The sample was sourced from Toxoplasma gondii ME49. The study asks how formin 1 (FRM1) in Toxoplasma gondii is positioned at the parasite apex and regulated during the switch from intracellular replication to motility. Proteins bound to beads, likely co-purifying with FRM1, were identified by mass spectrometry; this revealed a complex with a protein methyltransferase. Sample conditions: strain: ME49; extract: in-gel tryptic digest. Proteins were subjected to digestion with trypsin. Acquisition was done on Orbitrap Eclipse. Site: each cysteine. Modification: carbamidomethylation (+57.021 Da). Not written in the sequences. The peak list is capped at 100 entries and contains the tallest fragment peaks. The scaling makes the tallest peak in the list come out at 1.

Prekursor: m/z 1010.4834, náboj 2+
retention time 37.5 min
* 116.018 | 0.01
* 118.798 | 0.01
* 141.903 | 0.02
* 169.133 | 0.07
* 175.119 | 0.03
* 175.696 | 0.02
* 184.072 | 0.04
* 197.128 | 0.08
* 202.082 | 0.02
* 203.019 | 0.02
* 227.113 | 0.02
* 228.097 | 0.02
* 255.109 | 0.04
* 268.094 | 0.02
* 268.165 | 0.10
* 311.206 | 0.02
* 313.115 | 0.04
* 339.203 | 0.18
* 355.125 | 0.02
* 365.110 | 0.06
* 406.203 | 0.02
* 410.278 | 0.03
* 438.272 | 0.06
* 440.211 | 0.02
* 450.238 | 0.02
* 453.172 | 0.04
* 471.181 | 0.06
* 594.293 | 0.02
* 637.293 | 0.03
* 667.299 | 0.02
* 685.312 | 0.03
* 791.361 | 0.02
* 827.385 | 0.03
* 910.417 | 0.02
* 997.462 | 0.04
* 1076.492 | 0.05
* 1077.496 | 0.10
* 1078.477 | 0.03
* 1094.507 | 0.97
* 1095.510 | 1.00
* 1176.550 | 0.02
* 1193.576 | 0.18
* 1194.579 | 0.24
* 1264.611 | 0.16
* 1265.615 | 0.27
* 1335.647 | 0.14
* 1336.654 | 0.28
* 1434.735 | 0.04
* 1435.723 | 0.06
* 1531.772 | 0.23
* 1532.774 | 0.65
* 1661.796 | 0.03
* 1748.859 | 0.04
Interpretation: GGSASEPVAAVPSSSVSSGGSSR (firm)
Modified residues: none
Chemical formula: C80H134N26O35
Calculated monoisotopic mass: 2018.9505 Da
Mass error: +0.9 ppm
Matched intensity: 65%
Bonds covered: 12 of 22
Protein: Uncharacterized protein (TGME49_232800, S8EZP4)
Organism: Toxoplasma gondii
Precursor neutral mass: 2018.952 Da
Explained peaks: 1095.510: y12 13C; 1094.507: y12; 1194.579: y13 13C; 1531.772: y17; 339.203: internal PVAA; 1193.576: y13; 1264.611: y14; 1335.647: y15; 268.165: internal PVA; 471.181: b6-18; 438.272: internal PVAAV; 1076.492: y12-18; 255.109: b4-18; 997.462: y11; 1434.735: y16; 184.072: b3-18; 175.119: y1; 637.293: y7; 827.385: b10; 685.312: b8; 1176.550: y13-17; 406.203: y4; 667.299: b8-18; 910.417: y10; 202.082: b3